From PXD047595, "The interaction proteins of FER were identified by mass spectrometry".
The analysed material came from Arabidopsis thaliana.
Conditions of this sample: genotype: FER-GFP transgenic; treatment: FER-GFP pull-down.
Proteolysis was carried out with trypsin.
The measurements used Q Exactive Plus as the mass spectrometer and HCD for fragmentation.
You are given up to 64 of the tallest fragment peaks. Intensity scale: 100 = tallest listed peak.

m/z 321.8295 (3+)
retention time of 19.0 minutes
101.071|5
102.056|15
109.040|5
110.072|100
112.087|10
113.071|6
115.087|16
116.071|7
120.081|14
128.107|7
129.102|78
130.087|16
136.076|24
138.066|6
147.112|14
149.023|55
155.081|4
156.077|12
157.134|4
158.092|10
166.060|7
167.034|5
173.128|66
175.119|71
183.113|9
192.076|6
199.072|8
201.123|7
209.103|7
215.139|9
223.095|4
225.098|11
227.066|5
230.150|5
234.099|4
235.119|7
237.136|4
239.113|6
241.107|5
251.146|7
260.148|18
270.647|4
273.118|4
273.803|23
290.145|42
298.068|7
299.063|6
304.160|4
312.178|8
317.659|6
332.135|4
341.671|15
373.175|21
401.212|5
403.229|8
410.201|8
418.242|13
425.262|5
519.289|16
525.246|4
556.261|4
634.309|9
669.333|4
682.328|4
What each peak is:
- 175.119: y1
- 290.145: y2
- 418.242: y3
- 519.289: y4
- 260.148: y4 2+
- 634.309: y5
- 317.659: y5 2+
- 201.123: b2
- 158.092: y1-NH3
- 273.118: y2-NH3
- 401.212: y3-NH3
- 373.175: y6-H2O 2+
- 183.113: b2-H2O
- 173.128: a2
- 102.056: imm. E
- 112.087: imm. R-NH3
Best hit: SLEDTKN(+0.98)R
How sure: confident, 99%
PTMs: deamidation on N7; Elemental formula: C38H66N12O17; Calculated mass: 962.4669 Da; Precursor mass error: -0.2 ppm; Cleavages seen: 6 of 7; Protein match: Keratin, type I cytoskeletal 9 (KRT9, P35527); Species: Homo sapiens; Precursor neutral mass: 962.467 Da; Stretches of unproven order: S1-L2